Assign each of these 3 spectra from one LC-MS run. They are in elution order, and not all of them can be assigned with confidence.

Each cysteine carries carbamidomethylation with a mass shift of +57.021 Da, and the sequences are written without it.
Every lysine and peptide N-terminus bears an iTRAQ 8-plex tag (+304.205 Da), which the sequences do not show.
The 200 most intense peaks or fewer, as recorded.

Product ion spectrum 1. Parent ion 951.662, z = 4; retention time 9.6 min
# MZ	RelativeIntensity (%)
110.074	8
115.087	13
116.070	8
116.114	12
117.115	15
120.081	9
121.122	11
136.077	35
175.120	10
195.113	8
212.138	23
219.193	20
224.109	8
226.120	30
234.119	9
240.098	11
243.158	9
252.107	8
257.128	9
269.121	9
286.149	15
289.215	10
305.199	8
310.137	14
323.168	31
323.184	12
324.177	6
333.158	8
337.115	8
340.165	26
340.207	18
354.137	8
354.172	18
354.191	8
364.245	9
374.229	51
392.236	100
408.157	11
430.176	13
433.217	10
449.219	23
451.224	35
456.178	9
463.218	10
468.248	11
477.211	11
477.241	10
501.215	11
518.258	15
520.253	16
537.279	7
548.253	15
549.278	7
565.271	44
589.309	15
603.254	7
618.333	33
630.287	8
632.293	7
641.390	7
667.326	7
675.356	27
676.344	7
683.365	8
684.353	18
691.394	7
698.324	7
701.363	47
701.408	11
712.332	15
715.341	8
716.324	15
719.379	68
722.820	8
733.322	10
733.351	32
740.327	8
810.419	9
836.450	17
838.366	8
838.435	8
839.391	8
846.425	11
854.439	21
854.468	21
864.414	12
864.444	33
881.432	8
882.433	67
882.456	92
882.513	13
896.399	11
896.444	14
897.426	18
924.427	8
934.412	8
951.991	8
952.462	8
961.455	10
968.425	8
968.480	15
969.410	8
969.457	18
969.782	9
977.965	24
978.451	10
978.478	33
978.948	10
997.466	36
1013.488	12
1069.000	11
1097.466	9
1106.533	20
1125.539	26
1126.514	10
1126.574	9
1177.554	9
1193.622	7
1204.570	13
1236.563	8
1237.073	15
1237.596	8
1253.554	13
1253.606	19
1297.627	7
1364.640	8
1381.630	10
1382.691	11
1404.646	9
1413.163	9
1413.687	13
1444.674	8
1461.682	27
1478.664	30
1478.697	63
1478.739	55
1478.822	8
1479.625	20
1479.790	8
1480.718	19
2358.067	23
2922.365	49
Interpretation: no reliable match

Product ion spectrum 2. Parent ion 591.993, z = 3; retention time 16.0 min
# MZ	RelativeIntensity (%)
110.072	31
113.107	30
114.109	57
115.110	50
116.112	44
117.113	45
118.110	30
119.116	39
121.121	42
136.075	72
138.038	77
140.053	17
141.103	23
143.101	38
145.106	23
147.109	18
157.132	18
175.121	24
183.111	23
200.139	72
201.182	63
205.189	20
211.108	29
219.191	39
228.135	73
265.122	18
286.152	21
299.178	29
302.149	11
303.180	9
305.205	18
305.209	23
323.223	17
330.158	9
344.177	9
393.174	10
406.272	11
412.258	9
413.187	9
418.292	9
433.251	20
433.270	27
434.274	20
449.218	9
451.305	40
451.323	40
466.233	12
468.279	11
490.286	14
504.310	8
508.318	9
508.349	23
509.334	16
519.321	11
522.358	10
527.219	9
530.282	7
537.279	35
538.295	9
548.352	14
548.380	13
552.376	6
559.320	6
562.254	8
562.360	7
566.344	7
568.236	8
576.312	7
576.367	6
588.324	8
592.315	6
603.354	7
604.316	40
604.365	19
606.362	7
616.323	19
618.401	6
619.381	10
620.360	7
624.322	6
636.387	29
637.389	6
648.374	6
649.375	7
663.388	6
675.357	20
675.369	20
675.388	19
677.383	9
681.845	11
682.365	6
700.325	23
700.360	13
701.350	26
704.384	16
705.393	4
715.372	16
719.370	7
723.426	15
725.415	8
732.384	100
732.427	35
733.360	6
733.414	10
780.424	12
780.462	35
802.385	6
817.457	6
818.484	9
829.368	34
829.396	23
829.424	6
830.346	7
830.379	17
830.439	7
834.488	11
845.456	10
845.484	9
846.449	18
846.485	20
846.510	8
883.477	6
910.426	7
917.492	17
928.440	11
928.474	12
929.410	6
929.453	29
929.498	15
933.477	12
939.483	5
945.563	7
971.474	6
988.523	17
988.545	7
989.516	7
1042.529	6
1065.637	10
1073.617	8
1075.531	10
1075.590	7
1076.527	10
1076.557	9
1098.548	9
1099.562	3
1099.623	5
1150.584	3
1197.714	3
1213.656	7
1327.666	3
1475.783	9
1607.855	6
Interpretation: none found
Seems to contain ions of: QGNAGIVEYAYQR, 3+, precursor 591.63. Ions: 175.121 (y1), 303.180 (y2), 490.286 (b2), 537.279 (y4), 675.369 (b4), 732.384 (b5), 845.484 (b6), 928.440 (y7), 1098.548 (y9)

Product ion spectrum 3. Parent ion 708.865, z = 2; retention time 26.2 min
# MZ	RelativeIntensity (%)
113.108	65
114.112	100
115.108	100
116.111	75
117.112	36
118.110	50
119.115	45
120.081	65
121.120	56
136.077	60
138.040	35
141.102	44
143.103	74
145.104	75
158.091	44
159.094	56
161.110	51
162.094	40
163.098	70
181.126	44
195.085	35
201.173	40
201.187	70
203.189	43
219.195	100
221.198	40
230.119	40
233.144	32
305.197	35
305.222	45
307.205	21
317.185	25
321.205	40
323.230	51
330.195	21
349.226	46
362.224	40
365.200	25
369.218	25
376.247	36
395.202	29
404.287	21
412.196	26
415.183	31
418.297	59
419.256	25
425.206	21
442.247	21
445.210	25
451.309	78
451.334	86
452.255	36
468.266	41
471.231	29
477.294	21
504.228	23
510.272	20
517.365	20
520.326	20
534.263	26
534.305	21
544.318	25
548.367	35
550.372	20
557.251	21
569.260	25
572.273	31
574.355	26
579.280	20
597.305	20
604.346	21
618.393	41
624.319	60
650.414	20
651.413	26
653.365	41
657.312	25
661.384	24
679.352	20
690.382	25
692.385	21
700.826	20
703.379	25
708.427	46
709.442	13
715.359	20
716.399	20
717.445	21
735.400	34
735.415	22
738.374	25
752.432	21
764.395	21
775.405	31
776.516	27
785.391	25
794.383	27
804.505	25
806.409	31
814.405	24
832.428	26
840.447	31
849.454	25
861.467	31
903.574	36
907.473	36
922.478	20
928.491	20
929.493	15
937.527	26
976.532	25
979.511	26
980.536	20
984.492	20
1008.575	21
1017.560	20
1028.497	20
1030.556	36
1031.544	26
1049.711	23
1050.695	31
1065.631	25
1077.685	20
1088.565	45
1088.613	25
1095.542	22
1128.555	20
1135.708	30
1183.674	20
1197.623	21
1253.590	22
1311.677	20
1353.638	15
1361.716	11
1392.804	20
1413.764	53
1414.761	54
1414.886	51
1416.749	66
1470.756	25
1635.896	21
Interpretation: unidentified

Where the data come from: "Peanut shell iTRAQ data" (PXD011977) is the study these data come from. This one is from Arachis hypogaea. Cleavage enzyme: trypsin. Run on TripleTOF 5600.